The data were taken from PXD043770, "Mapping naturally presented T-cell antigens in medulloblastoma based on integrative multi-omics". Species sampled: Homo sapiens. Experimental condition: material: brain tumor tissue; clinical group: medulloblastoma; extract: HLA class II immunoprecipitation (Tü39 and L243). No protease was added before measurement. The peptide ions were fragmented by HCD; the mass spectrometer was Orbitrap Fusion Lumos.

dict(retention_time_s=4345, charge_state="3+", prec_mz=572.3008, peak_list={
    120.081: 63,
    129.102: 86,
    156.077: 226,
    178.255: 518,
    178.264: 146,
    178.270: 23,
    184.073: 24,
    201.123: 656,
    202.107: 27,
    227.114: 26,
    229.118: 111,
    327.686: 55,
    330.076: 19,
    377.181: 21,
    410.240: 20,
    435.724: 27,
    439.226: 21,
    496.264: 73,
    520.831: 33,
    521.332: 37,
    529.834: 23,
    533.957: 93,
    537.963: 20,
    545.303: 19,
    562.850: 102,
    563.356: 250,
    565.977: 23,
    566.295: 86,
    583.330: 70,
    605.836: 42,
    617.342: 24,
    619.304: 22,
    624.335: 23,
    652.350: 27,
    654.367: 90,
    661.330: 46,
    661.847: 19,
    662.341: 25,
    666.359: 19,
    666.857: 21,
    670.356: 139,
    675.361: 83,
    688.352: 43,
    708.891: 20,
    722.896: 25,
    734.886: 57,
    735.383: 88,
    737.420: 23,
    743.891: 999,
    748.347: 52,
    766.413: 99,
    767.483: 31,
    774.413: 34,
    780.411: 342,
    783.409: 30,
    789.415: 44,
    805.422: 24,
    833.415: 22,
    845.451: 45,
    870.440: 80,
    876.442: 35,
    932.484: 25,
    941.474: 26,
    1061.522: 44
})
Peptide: DIFERIASEASRLAH 0.99
Modified residues: none | Elemental formula: C74H119N23O24 | Monoisotopic mass: 1713.8798 Da | Precursor mass error: +0.4 ppm | Intensity explained: 64% | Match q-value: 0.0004 | Precursor neutral mass: 1713.881 Da
Explained peaks: 120.08 (imm F) | 156.08 (y1+) | 201.12 (a2+) | 227.11 (y2+) | 229.12 (b2+) | 327.69 (y6++) | 435.72 (y8++) | 496.26 (y13+++) | 533.96 (y14+++) | 566.30 (prec-H2O+++) | 583.33 (y5+) | 605.84 (y11++) | 654.37 (y6+) | 661.33 (b5+) | 661.85 (y12-NH3++) | 670.36 (y12++) | 688.35 (b12++) | 734.89 (y13-H2O++) | 735.38 (y13-NH3++) | 743.89 (y13++) | 774.41 (b6+) | 780.41 (b14++) | 783.41 (y7+) | 845.45 (b7+) | 870.44 (y8+) | 932.48 (b8+) | 941.47 (y9+) | 1061.52 (b9+)